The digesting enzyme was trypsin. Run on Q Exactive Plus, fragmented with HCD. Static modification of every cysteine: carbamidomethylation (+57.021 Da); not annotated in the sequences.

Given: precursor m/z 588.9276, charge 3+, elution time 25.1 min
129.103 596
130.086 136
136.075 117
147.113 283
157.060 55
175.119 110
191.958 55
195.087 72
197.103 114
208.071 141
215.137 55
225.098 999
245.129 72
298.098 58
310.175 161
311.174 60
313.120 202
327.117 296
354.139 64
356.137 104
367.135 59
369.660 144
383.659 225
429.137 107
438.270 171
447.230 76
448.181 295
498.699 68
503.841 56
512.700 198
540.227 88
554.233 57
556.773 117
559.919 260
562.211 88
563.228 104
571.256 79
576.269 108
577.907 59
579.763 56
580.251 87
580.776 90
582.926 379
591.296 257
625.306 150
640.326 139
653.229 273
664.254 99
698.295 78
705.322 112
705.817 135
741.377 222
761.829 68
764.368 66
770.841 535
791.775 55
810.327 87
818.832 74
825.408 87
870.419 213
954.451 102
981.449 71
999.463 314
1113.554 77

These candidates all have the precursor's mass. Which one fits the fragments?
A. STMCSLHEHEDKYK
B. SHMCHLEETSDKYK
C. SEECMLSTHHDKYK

Candidate B. Matching the b and y ions to the spectrum gives 4 for A, 20 for B and 4 for C.

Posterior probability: 99%
Peaks accounted for:
225.098 b2
129.103 y1-18
770.841 y12^2
582.926 precursor-18^3
999.463 y8
327.117 b5^2
448.181 b7^2
147.113 y1
653.229 b5
559.919 y13^3
383.659 b6^2
741.377 y6
870.419 y7
512.700 b8^2
438.270 y3
310.175 y2
625.306 y10^2
640.326 y5
130.086 y1-17
136.075 imm. Y
556.773 y9^2
197.103 a2
705.322 y11^2
429.137 internal HMC
356.137 b3
563.228 b9^2
664.254 b11^2
540.227 internal CHLE
981.449 y8-18
761.829 y12-18^2
298.098 internal CH